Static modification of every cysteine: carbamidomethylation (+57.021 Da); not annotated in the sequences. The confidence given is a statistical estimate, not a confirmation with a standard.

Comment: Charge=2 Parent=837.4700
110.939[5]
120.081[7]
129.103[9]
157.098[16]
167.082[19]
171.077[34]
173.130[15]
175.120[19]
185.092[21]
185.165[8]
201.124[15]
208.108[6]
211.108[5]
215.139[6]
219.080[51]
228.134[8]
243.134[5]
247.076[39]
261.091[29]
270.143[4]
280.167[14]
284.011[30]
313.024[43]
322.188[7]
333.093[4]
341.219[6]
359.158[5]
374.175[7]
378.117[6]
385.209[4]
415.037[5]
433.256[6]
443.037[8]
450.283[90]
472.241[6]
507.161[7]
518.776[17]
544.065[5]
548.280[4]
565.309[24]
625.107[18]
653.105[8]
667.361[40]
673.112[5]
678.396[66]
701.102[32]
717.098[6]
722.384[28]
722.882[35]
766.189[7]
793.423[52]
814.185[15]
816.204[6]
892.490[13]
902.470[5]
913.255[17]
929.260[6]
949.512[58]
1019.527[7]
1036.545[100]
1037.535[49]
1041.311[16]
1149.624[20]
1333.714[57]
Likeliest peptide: LVQPSISGVDLDKFR, 0.99
Precursor mass error: +6.3 ppm; Share of listed intensity explained: 61%; Protein match: Secretagogin (SCGN, O76038); Residues: 232-246; Order not shown by the fragments: L1-Q3, P4-S5
Identified fragments: immonium F (120.081) | internal-GV-28 (129.103) | internal-GV (157.098) | internal-PS-18 (167.082) | internal-SI-28 (173.130) | y_1 (175.120) | internal-PS (185.092) | a_2 (185.165) | internal-SI (201.124) | internal-VQ (228.134) | y_2 (322.188) | b_3 (341.219) | internal-SGVD (359.158) | internal-PSIS (385.209) | y_3-17 (433.256) | y_3 (450.283) | internal-DLDK (472.241) | y_9(2+) (518.776) | y_4-17 (548.280) | y_4 (565.309) | y_12(2+) (667.361) | y_5 (678.396) | y_13-18(2+) (722.384) | y_13-17(2+) (722.882) | y_6 (793.423) | y_7 (892.490) | y_8 (949.512) | y_9-17 (1019.527) | y_9 (1036.545) | y_10 (1149.624) | y_12 (1333.714)

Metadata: Biological source: Homo sapiens. Fragmentation technique: HCD.